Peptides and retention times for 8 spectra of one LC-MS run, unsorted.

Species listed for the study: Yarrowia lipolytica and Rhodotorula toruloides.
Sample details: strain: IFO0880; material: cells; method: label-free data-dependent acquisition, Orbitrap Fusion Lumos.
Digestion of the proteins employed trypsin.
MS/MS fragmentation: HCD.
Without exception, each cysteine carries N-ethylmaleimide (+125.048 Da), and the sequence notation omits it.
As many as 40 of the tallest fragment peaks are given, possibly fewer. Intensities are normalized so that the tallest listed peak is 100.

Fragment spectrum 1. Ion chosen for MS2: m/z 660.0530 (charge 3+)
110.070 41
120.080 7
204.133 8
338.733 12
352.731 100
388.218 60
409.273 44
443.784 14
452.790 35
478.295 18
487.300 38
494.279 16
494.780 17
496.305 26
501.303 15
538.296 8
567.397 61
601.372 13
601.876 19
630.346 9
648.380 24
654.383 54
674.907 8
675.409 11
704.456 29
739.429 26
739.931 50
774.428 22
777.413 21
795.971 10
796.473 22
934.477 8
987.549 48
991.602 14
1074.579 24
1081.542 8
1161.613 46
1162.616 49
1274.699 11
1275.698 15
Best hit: RLIALHLSSPLFELPSGK, probability 99%
Identified fragments:
ion	m/z
immonium H	110.07
immonium F	120.08
y_2	204.13
b_6++	352.73
y_4	388.22
b_7++	409.27
b_8-H2O++	443.78
b_8++	452.79
b_9-H2O++	487.30
y_9++	494.28
y_9++ iso1	494.78
b_9++	496.31
y_5	501.30
b_5	567.40
b_11++	601.37
b_11++ iso1	601.88
y_6	630.35
precursor-NH3+++	654.38
b_12++	674.91
b_12++ iso1	675.41
b_6	704.46
b_13++	739.43
y_7	777.41
b_14++	795.97
y_9	987.55
b_9	991.60
y_10	1074.58
y_11	1161.61
y_11 iso1	1162.62
y_12	1274.70
y_12 iso1	1275.70
Eluted at 78.2 min

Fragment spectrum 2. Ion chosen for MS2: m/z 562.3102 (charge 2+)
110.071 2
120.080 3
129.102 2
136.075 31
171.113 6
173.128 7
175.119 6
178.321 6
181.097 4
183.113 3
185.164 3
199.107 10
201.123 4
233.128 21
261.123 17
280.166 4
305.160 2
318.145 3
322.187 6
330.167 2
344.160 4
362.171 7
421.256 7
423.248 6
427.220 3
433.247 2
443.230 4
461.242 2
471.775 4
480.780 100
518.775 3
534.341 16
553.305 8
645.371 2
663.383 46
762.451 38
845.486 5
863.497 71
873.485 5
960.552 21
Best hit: YPTVELVFR, probability 99%
Identified fragments:
ion	m/z
immonium F	120.08
immonium Y	136.08
internal PT-CO	171.11
internal TV-CO	173.13
y_1	175.12
internal PT-H2O	181.10
internal TV-H2O	183.11
internal PT	199.11
internal TV	201.12
a_2	233.13
b_2	261.12
y_2-NH3	305.16
y_2	322.19
internal TVE	330.17
b_3-H2O	344.16
b_3	362.17
y_3	421.26
y_7-H2O++	423.25
internal PTVE	427.22
a_4	433.25
b_4-H2O	443.23
b_4	461.24
y_8-H2O++	471.78
y_8++	480.78
y_4	534.34
precursor-H2O++	553.31
y_5-H2O	645.37
y_5	663.38
y_6	762.45
y_7-H2O	845.49
y_7	863.50
y_8	960.55
Eluted at 70.6 min

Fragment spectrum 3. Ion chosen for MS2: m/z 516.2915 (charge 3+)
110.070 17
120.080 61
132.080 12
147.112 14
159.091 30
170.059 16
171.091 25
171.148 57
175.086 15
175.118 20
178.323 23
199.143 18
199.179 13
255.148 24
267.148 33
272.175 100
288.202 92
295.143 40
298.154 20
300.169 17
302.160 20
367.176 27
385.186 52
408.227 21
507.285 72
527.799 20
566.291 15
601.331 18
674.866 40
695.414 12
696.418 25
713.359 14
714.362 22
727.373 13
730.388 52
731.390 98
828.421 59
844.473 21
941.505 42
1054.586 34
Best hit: VVFFLITDSQHLK, probability 99%
Identified fragments:
ion	m/z
immonium H	110.07
immonium F	120.08
y_1	147.11
a_2	171.15
b_2	199.14
internal FFL	408.23
y_9++	527.80
y_10++	601.33
y_11++	674.87
y_6	727.37
y_7	828.42
y_8	941.51
y_9	1054.59
Eluted at 75.9 min

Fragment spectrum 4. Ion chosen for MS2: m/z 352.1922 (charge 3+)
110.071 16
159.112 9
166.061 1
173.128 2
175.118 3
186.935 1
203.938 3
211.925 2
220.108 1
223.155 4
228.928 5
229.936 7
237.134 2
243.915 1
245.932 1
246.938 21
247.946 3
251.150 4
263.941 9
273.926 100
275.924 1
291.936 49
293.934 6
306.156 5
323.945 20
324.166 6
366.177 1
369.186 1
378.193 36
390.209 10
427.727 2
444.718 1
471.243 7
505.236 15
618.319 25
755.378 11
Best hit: LSVHLDSQR, probability 99%
Identified fragments:
ion	m/z
immonium H	110.07
a_2	173.13
y_1	175.12
internal SVH-H2O	306.16
internal SVH	324.17
internal HLD	366.18
y_6-H2O++	369.19
y_6++	378.19
y_3	390.21
y_7++	427.73
y_8++	471.24
y_4	505.24
y_5	618.32
y_6	755.38
Eluted at 32.0 min

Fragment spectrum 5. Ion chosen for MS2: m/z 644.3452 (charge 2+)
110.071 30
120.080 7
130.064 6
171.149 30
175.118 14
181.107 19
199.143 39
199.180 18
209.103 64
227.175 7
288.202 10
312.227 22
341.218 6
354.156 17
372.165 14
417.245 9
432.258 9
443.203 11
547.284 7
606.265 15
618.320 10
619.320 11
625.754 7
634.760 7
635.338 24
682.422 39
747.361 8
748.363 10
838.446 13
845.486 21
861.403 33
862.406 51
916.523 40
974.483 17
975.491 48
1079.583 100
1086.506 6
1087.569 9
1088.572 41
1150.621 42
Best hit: HAYAYPSLLPR, probability 99%
Identified fragments:
ion	m/z
immonium H	110.07
y_1	175.12
a_2	181.11
internal LL-CO	199.18
b_2	209.10
internal LL	227.18
b_3-H2O	354.16
b_3	372.17
b_4	443.20
b_5	606.27
precursor-H2O++	635.34
y_6	682.42
y_7	845.49
y_8	916.52
y_9	1079.58
y_10	1150.62
Another precursor seems to contribute: VVIINEADGLSR, 2+, precursor 643.36. Ions: b_2 199.14, b_3 312.23, y_4 432.26, y_5 547.28, y_6 618.32, y_7 747.36, y_8 861.40, y_9 974.48, y_10 1087.57
Eluted at 53.5 min

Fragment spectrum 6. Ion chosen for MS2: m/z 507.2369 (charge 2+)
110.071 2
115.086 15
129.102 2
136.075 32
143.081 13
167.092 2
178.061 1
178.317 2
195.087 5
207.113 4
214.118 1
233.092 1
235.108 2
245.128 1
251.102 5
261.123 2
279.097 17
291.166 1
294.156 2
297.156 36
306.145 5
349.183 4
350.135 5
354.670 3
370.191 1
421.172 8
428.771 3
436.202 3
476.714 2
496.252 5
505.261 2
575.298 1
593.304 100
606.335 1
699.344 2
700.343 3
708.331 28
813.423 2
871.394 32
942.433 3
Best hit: AAYDPFSSR, probability 99%
Identified fragments:
ion	m/z
a_2	115.09
immonium Y	136.08
b_2	143.08
internal AY-CO	207.11
internal AY	235.11
internal PF	245.13
internal YD-CO	251.10
internal YD	279.10
y_5++	297.16
b_3	306.15
y_3	349.18
internal AYD	350.14
y_6++	354.67
b_4	421.17
y_7++	436.20
y_4	496.25
y_5-H2O	575.30
y_5	593.30
y_6	708.33
y_7	871.39
y_8	942.43
Another precursor seems to contribute: GHVNVVVIGHVDSGK, 3+, precursor 506.28. Ions: b_2 195.09, y_3 291.17, b_3 294.16, y_5 505.26, b_6 606.34, y_7 699.34
Eluted at 44.6 min

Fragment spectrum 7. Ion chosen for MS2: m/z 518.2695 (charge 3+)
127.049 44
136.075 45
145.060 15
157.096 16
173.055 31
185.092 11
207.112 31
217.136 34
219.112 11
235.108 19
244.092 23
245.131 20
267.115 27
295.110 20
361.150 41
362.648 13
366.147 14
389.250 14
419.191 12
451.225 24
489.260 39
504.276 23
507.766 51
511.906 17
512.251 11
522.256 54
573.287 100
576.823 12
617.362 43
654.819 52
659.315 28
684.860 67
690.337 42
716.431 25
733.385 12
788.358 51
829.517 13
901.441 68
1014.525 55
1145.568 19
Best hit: SPSEGHELVLDTLR, probability 99%
Identified fragments:
ion	m/z
a_2	157.10
b_2	185.09
b_7++	362.65
y_3	389.25
b_8++	419.19
y_13+++	489.26
y_4	504.28
y_10++	576.82
y_5	617.36
y_12++	684.86
y_6	716.43
y_13++	733.39
y_7	829.52
Another precursor seems to contribute: GDAYMLIEHPYDK, 3+, precursor 517.91. Ions: b_2 173.06, b_3 244.09, y_4 522.26, y_5 659.32, y_6 788.36, y_7 901.44, y_8 1014.53, y_9 1145.57
Eluted at 52.7 min

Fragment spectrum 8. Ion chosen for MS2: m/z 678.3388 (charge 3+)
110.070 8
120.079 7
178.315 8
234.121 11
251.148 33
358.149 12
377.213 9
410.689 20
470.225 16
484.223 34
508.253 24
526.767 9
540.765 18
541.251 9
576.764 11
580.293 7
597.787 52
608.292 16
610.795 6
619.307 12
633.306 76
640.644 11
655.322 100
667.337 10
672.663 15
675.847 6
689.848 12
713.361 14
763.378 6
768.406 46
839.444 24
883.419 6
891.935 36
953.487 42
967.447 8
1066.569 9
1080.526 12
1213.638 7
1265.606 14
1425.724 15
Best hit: LHYGHPDFLNAIFMTTR, probability 99%
Identified fragments:
ion	m/z
immonium H	110.07
immonium F	120.08
b_2	251.15
internal HYG	358.15
y_3	377.21
b_7++	410.69
b_8++	484.22
y_4	508.25
b_9++	540.77
b_10++	597.79
b_5	608.29
b_11++	633.31
y_16+++	640.64
y_5	655.32
precursor-NH3+++	672.66
b_12++	689.85
y_12++	713.36
b_13++	763.38
y_6	768.41
y_7	839.44
y_15-NH3++	883.42
y_15++	891.94
y_8	953.49
b_8	967.45
y_9	1066.57
b_9	1080.53
y_10	1213.64
b_11	1265.61
y_12	1425.72
Eluted at 78.1 min